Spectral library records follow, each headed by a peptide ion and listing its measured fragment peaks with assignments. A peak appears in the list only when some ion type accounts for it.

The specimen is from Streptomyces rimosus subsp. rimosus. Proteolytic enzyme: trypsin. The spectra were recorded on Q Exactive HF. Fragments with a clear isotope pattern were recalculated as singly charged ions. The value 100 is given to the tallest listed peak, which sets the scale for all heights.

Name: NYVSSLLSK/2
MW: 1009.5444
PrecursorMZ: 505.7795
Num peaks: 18
72.082 43 imm V
84.082 16 imm K-NH3
86.097 100 imm L/I
87.056 7 a1
129.103 27 y1-H2O
130.087 18 y1-NH3
136.076 54 imm Y
147.113 25 y1
173.129 8 internal SL-CO
187.108 15 internal VS
201.124 9 internal SL
234.146 21 y2
250.119 80 a2
278.113 16 b2
347.228 9 y3
377.181 7 b3
634.378 41 y6
733.446 31 y7
Probability: 99%

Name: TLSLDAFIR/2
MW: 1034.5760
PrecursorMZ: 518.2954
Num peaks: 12
74.061 7 a1
86.097 62 imm L/I
112.087 5 imm R-NH3
120.081 29 imm F
158.093 5 y1-NH3
175.120 31 y1
187.145 100 a2
215.140 18 b2
506.311 28 y4
621.341 13 y5
734.424 9 y6
821.454 72 y7
Probability: 99%

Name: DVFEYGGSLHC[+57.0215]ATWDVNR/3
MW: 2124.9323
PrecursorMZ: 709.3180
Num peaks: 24
175.119 18 y1
187.108 100 a2
215.103 38 b2
249.124 28 internal FE-CO
277.119 38 internal FE
289.162 8 y2
362.172 12 b3
388.231 32 y3
503.259 15 y4
689.338 17 y5
790.388 28 y6
861.424 51 y7
1021.454 77 y8
1158.513 96 y9
1271.599 14 y10
1358.632 8 y11
1415.650 15 y12
1454.660 6 y13-H2O
1472.673 62 y13
1617.718 10 y14-H2O
1635.736 96 y14
1746.768 23 y15-H2O
1764.779 24 y15
1911.849 37 y16
Probability: 99%